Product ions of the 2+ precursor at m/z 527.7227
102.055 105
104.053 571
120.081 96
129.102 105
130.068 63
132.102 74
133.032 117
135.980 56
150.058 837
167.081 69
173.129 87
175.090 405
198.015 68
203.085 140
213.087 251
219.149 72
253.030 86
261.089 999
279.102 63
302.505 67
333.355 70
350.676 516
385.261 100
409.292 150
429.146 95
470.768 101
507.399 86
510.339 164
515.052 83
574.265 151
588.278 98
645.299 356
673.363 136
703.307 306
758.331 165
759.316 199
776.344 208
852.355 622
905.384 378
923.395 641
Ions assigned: 102.055 [imm(E)], 104.053 [imm(M)], 150.058 [y1], 175.090 [a2], 203.085 [b2], 261.089 [y2-18], 279.102 [y2], 588.278 [b5], 645.299 [b6], 758.331 [b7-18], 759.316 [b7-17], 776.344 [b7], 852.355 [y7], 905.384 [b8], 923.395 [y8]
Call: MAKQEGMEM
Match confidence: near certain, 99%
Modifications: none
Elemental formula: C41H71N11O15S3
Calculated mass: 1053.4293 Da
Error: +1.4 ppm
Matched intensity: 65%
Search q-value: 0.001
Protein match: Hyaluronan mediated motility receptor (HMMR, O75330)
Protein's organism: Homo sapiens
Precursor neutral mass: 1053.431 Da

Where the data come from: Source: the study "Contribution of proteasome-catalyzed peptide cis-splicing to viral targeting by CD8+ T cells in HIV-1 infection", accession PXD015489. The biological source of the sample is Homo sapiens. The study asks whether proteasome-catalyzed peptide cis-splicing generates HLA class I-bound HIV-1 epitopes on infected cells. HLA-I peptides were immunoprecipitated from HIV-1-infected and uninfected human cell lines (C8166 T cells and CD4.221 single HLA allele transfectants) and sequenced de novo by LC-MS/MS to find spliced viral peptides. Protease: none. The measurements were made on Orbitrap Fusion Lumos.